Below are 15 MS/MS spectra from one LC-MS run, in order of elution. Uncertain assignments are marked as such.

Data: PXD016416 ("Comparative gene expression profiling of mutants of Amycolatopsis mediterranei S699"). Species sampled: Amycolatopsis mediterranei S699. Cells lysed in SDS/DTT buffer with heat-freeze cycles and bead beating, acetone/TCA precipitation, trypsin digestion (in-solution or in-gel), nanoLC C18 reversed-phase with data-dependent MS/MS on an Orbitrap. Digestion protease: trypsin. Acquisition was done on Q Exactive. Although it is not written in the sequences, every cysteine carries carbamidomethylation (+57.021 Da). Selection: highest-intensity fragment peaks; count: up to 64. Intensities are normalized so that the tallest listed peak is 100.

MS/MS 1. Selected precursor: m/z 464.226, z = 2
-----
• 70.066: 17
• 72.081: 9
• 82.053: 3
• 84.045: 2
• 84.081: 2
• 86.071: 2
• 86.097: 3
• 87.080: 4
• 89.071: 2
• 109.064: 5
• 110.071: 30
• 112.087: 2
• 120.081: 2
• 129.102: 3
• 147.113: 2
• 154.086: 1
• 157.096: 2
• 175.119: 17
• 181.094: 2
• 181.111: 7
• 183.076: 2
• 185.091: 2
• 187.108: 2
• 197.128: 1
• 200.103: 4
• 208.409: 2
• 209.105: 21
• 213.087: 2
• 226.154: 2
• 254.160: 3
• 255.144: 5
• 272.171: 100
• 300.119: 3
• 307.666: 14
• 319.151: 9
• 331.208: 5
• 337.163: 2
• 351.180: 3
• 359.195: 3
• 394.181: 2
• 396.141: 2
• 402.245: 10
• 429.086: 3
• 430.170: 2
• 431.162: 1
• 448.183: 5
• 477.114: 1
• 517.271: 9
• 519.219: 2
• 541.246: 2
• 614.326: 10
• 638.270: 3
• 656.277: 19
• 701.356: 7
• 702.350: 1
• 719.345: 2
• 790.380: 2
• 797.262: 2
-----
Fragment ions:
m/z 175.119: y1
m/z 272.171: y2
m/z 719.345: y6
m/z 790.380: y7
m/z 209.105: b2
m/z 337.163: b3
m/z 394.181: b4
m/z 541.246: b5
m/z 656.277: b6
m/z 254.160: y2-H2O
m/z 255.144: y2-NH3
m/z 319.151: b3-H2O
m/z 638.270: b6-H2O
m/z 181.111: a2
m/z 185.091: int(DP-CO)
m/z 200.103: int(AQ)
m/z 213.087: int(DP)
m/z 448.183: int(QGFD)
m/z 70.066: imm(P)
m/z 84.045: imm(Q-NH3)
m/z 110.071: imm(H)
m/z 112.087: imm(R-NH3)
m/z 120.081: imm(F)
Sequence: HAQGFDPR, confident, 99%
Backbone bonds with an ion: 7 of 7

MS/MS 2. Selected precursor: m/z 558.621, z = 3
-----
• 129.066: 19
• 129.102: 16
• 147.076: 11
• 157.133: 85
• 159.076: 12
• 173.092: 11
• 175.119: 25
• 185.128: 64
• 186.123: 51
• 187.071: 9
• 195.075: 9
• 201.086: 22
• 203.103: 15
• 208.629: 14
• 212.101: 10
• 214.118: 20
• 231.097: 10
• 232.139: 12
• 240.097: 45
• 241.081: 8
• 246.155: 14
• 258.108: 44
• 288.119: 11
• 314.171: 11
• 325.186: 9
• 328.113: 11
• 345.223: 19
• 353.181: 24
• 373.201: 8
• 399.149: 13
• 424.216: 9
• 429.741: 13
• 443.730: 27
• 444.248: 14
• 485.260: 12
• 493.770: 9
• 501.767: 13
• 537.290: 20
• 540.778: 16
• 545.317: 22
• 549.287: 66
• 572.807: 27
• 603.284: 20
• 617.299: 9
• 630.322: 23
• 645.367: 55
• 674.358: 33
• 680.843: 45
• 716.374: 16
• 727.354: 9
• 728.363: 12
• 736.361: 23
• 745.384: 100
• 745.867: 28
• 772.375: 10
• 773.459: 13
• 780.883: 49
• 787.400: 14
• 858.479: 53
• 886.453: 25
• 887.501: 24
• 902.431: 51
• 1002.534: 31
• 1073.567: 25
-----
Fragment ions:
m/z 175.119: y1
m/z 246.155: y2
m/z 345.223: y3
m/z 645.367: y6
m/z 773.459: y7
m/z 887.501: y8
m/z 1002.534: y9
m/z 501.767: y9 2+
m/z 1073.567: y10
m/z 537.290: y10 2+
m/z 572.807: y11 2+
m/z 630.322: y12 2+
m/z 680.843: y13 2+
m/z 780.883: y15 2+
m/z 185.128: b2
m/z 314.171: b3
m/z 736.361: y14-H2O 2+
m/z 772.375: y15-NH3 2+
m/z 157.133: a2
m/z 258.108: int(DAA)
m/z 288.119: int(TDA)
Sequence: LAETDAADNKSNVVAR, confident, 99%
Backbone bonds with an ion: 13 of 15

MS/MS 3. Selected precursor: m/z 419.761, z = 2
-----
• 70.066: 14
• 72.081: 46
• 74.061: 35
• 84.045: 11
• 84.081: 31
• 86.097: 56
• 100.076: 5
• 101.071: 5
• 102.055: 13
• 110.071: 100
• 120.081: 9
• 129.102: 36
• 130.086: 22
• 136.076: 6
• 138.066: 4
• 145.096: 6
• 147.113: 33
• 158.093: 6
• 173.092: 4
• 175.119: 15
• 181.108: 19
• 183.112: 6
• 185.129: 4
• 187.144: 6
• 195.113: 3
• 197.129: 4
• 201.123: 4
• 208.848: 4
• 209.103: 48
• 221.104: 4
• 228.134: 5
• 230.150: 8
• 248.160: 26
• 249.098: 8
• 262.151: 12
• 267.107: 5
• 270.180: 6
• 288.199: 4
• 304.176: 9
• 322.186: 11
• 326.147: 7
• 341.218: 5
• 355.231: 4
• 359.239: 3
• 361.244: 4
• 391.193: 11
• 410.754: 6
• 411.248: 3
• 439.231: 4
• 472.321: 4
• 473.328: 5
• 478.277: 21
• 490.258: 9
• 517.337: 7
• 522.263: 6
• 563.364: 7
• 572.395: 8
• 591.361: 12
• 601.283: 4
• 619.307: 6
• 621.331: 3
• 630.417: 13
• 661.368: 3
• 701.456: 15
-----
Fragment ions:
m/z 147.113: y1
m/z 248.160: y2
m/z 361.244: y3
m/z 517.337: y5
m/z 630.417: y6
m/z 701.456: y7
m/z 209.103: b2
m/z 322.186: b3
m/z 478.277: b5
m/z 591.361: b6
m/z 129.102: y1-H2O
m/z 130.086: y1-NH3
m/z 230.150: y2-H2O
m/z 201.123: y4-NH3 2+
m/z 304.176: b3-H2O
m/z 181.108: a2
m/z 563.364: a6
m/z 410.754: precursor-H2O 2+
m/z 411.248: precursor-NH3 2+
m/z 185.129: int(AL)
m/z 270.180: int(LVG)
m/z 341.218: int(ALVG)
m/z 72.081: imm(V)
m/z 74.061: imm(T)
m/z 84.081: imm(K-NH3)
m/z 86.097: imm(L/I)
m/z 110.071: imm(H)
Sequence: HALVGLTK, confident, 99%
Backbone bonds with an ion: 6 of 7

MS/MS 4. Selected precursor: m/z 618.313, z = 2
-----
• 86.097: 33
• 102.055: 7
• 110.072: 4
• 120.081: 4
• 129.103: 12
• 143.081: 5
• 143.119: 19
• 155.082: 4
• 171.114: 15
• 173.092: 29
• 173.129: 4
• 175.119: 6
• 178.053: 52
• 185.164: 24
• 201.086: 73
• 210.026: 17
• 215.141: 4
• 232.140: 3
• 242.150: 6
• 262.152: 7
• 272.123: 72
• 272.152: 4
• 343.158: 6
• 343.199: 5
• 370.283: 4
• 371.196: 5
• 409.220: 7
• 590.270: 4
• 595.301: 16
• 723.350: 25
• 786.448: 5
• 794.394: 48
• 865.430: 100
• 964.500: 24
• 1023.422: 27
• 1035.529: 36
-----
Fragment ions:
m/z 175.119: y1
m/z 262.152: y2
m/z 409.220: y3
m/z 595.301: y4
m/z 723.350: y5
m/z 794.394: y6
m/z 865.430: y7
m/z 964.500: y8
m/z 1035.529: y9
m/z 201.086: b2
m/z 272.123: b3
m/z 371.196: b4
m/z 173.092: a2
m/z 343.199: a4
m/z 143.081: int(AA)
m/z 143.119: int(AV-CO)
m/z 171.114: int(AV)
m/z 242.150: int(AVA)
m/z 102.055: imm(E)
m/z 120.081: imm(F)
Sequence: AEAVAAQWFSR, confident, 99%
Backbone bonds with an ion: 9 of 10

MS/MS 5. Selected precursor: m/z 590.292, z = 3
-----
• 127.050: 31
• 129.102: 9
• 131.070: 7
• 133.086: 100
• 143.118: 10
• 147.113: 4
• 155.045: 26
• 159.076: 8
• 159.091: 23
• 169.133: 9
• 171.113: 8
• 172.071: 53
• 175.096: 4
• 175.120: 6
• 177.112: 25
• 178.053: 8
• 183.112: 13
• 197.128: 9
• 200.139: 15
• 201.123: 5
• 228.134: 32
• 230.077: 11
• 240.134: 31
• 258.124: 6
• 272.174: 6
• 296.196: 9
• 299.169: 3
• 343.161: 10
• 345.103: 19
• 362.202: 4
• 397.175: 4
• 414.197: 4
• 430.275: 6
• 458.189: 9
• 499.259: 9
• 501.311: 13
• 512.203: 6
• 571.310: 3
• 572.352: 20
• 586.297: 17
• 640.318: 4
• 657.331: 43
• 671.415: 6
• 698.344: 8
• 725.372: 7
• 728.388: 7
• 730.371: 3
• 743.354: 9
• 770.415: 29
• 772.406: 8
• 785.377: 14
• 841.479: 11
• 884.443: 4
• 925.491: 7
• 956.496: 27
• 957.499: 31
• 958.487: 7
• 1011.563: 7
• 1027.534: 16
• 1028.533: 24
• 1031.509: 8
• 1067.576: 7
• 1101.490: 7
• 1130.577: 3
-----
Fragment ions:
m/z 147.113: y1
m/z 362.202: y3
m/z 499.259: y4
m/z 586.297: y5
m/z 657.331: y6
m/z 770.415: y7
m/z 956.496: y8
m/z 1027.534: y9
m/z 172.071: b2
m/z 129.102: y1-H2O
m/z 155.045: b2-NH3
m/z 299.169: int(NLA)
m/z 343.161: int(NLD)
m/z 345.103: int(DDN)
m/z 414.197: int(DNLA)
m/z 458.189: int(NLDD)
m/z 159.091: imm(W)
m/z 957.499: y8 M+1
Sequence: GNLDDNLAWIASHTNK, confident, 99%
Backbone bonds with an ion: 9 of 15

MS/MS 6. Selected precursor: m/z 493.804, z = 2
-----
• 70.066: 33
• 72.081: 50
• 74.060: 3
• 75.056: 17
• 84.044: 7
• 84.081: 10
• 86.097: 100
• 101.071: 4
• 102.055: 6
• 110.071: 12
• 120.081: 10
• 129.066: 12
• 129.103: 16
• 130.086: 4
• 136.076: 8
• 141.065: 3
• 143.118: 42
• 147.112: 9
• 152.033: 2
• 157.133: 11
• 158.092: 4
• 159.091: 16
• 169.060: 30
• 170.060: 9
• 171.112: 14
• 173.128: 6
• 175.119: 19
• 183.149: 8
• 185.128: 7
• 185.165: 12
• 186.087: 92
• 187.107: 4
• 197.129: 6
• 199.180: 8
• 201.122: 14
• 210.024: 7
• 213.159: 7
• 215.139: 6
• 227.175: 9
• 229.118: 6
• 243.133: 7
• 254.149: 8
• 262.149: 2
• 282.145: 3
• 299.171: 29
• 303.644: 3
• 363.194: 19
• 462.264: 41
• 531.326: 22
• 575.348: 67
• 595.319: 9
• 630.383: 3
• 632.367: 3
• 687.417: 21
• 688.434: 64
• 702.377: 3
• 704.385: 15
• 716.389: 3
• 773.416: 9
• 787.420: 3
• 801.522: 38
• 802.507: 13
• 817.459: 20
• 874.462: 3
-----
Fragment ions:
m/z 175.119: y1
m/z 262.149: y2
m/z 363.194: y3
m/z 462.264: y4
m/z 575.348: y5
m/z 688.434: y6
m/z 801.522: y7
m/z 186.087: b2
m/z 299.171: b3
m/z 169.060: b2-NH3
m/z 282.145: b3-NH3
m/z 158.092: a2
m/z 173.128: int(VT-CO)
m/z 185.165: int(LV-CO)
m/z 199.180: int(IL-CO)
m/z 201.122: int(VT)
m/z 213.159: int(LV)
m/z 227.175: int(IL)
m/z 72.081: imm(V)
m/z 74.060: imm(T)
m/z 84.044: imm(Q-NH3)
m/z 86.097: imm(L/I)
m/z 101.071: imm(Q)
Sequence: GQILLVTSR, confident, 99%
Backbone bonds with an ion: 7 of 8

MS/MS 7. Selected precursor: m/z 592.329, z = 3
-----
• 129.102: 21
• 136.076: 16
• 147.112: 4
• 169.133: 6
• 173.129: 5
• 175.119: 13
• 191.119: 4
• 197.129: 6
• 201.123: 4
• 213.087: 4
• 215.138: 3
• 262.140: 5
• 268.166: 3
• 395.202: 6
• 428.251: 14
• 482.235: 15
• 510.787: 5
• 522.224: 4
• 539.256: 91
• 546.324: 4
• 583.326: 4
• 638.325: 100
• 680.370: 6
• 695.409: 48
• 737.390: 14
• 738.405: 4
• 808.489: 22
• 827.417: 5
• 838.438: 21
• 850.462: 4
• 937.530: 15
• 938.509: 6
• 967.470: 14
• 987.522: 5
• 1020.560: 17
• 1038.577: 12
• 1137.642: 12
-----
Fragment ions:
m/z 175.119: y1
m/z 395.202: y3
m/z 482.235: y4
m/z 539.256: y5
m/z 638.325: y6
m/z 737.390: y7
m/z 838.438: y8
m/z 967.470: y9
m/z 428.251: b4
m/z 695.409: b7
m/z 808.489: b8
m/z 937.530: b9
m/z 1038.577: b10
m/z 1137.642: b11
m/z 522.224: y5-NH3
m/z 1020.560: b10-H2O
m/z 510.787: b10-H2O 2+
m/z 173.129: int(TV-CO)
m/z 201.123: int(TV)
m/z 268.166: int(PGI)
m/z 136.076: imm(Y)
Sequence: KLGEPGIIETVVGSGYR, confident, 99%
Backbone bonds with an ion: 10 of 16

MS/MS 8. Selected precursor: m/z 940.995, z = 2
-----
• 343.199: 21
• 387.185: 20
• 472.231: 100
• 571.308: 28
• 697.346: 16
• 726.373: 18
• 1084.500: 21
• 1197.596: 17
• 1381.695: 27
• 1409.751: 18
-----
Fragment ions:
m/z 472.231: y5
m/z 697.346: y7
m/z 1084.500: y10
m/z 1197.596: y11
m/z 1381.695: y13
m/z 387.185: b4
m/z 571.308: b6
m/z 1409.751: b13
Sequence: LDTGIAILSYHPQPPATS, probable, 90%
Backbone bonds with an ion: 7 of 17

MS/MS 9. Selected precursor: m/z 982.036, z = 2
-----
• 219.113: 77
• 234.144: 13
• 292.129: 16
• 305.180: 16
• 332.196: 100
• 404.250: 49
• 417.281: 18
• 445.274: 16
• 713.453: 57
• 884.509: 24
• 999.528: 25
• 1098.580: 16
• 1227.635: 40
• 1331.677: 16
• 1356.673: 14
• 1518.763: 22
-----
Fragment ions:
m/z 234.144: y2
m/z 305.180: y3
m/z 404.250: y4
m/z 713.453: y7
m/z 884.509: y9
m/z 999.528: y10
m/z 1227.635: y12
m/z 1518.763: y14
m/z 219.113: b2
m/z 332.196: b3
m/z 445.274: b4
m/z 417.281: a4
m/z 292.129: int(YQ)
Sequence: FALIYQEVDGNPVIVASK, probable, 90%
Backbone bonds with an ion: 10 of 17

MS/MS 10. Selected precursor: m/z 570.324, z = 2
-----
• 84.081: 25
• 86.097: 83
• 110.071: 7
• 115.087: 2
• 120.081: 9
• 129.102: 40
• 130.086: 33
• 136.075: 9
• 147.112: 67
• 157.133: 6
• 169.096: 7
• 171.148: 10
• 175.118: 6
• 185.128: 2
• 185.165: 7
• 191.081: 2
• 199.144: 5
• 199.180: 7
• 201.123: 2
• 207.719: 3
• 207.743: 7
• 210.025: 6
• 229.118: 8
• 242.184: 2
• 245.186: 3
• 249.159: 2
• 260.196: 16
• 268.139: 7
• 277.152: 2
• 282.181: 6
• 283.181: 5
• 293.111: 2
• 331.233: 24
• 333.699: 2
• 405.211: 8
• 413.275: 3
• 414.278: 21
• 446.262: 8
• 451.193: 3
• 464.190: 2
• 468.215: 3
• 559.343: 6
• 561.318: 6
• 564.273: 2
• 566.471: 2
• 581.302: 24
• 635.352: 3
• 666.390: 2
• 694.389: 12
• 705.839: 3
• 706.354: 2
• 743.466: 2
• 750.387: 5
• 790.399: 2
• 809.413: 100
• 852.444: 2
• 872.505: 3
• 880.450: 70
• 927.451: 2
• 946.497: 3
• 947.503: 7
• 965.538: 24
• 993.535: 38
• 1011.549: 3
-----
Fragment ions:
m/z 147.112: y1
m/z 260.196: y2
m/z 331.233: y3
m/z 446.262: y4
m/z 559.343: y5
m/z 743.466: y7
m/z 872.505: y8
m/z 268.139: b2
m/z 468.215: b4
m/z 581.302: b5
m/z 694.389: b6
m/z 809.413: b7
m/z 405.211: b7 2+
m/z 880.450: b8
m/z 993.535: b9
m/z 129.102: y1-H2O
m/z 130.086: y1-NH3
m/z 242.184: y2-H2O
m/z 451.193: b4-NH3
m/z 564.273: b5-NH3
m/z 666.390: a6
m/z 965.538: a9
m/z 561.318: precursor-H2O 2+
m/z 157.133: int(AL-CO)
m/z 185.128: int(AL)
m/z 201.123: int(ID-CO)
m/z 229.118: int(ID)
m/z 84.081: imm(K-NH3)
m/z 86.097: imm(L/I)
Sequence: (pyro)-QREALIDALK, confident, 99%
Backbone bonds with an ion: 8 of 9

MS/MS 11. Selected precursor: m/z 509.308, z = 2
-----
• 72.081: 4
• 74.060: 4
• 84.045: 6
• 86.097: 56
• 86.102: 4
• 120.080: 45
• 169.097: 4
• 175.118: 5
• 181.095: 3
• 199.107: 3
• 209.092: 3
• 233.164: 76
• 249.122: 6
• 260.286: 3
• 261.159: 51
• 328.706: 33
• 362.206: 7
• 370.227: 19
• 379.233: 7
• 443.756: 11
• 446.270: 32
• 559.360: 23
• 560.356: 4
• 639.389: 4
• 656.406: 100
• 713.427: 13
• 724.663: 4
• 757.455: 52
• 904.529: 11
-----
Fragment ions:
m/z 175.118: y1
m/z 446.270: y4
m/z 559.360: y5
m/z 656.406: y6
m/z 328.706: y6 2+
m/z 757.455: y7
m/z 379.233: y7 2+
m/z 904.529: y8
m/z 261.159: b2
m/z 362.206: b3
m/z 639.389: y6-NH3
m/z 370.227: y7-H2O 2+
m/z 443.756: y8-H2O 2+
m/z 233.164: a2
m/z 181.095: int(TP-H2O)
m/z 199.107: int(TP)
m/z 249.122: int(FT)
m/z 74.060: imm(T)
m/z 86.097: imm(L/I)
m/z 120.080: imm(F)
Sequence: LFTPLGLTR, confident, 99%
Backbone bonds with an ion: 6 of 8

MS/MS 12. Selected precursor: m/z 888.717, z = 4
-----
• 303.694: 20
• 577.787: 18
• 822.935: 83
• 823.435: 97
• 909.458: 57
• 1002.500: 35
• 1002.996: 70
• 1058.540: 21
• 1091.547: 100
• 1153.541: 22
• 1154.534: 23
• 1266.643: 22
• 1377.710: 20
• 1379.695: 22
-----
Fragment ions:
m/z 1091.547: y9
m/z 1377.710: y12
m/z 822.935: y15 2+
m/z 1058.540: y19 2+
m/z 1153.541: b11
m/z 1266.643: b12
m/z 1002.996: b19 2+
m/z 823.435: y15 2+ M+1
m/z 1154.534: b11 M+1
Sequence: AVGLAFQHVDDLLGIWGDPAVTGKPVYSDLQNR, possible, 60%

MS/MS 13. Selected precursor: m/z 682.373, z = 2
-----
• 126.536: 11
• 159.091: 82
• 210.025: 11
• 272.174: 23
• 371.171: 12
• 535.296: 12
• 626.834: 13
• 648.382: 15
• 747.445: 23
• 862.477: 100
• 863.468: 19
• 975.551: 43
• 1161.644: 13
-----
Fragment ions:
m/z 535.296: y4
m/z 648.382: y5
m/z 747.445: y6
m/z 862.477: y7
m/z 975.551: y8
m/z 1161.644: y9
m/z 371.171: b3-H2O
m/z 159.091: imm(W)
Sequence: TTWIDVINFVR, confident, 99%
Backbone bonds with an ion: 6 of 10

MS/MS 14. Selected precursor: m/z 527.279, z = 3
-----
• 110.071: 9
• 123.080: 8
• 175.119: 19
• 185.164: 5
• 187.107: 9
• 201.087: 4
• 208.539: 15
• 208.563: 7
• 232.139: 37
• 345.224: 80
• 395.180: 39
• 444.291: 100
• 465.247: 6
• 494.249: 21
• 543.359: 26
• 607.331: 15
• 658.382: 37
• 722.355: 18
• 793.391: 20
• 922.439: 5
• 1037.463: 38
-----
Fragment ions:
m/z 175.119: y1
m/z 232.139: y2
m/z 345.224: y3
m/z 444.291: y4
m/z 543.359: y5
m/z 658.382: y6
m/z 395.180: b3
m/z 494.249: b4
m/z 607.331: b5
m/z 722.355: b6
m/z 793.391: b7
m/z 922.439: b8
m/z 1037.463: b9
m/z 201.087: int(AE)
m/z 110.071: imm(H)
Sequence: AWHVIDAEDVVLGR, confident, 99%
Backbone bonds with an ion: 11 of 13

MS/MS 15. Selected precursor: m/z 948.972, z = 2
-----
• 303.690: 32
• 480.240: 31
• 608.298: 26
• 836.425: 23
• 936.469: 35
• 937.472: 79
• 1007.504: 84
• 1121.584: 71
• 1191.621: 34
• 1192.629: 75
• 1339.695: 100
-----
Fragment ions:
m/z 480.240: y4
m/z 608.298: y5
m/z 936.469: y9
m/z 1007.504: y10
m/z 1191.621: y12
Sequence: GGDDTLFALATGAVQFGEK, probable, 90%
Backbone bonds with an ion: 5 of 18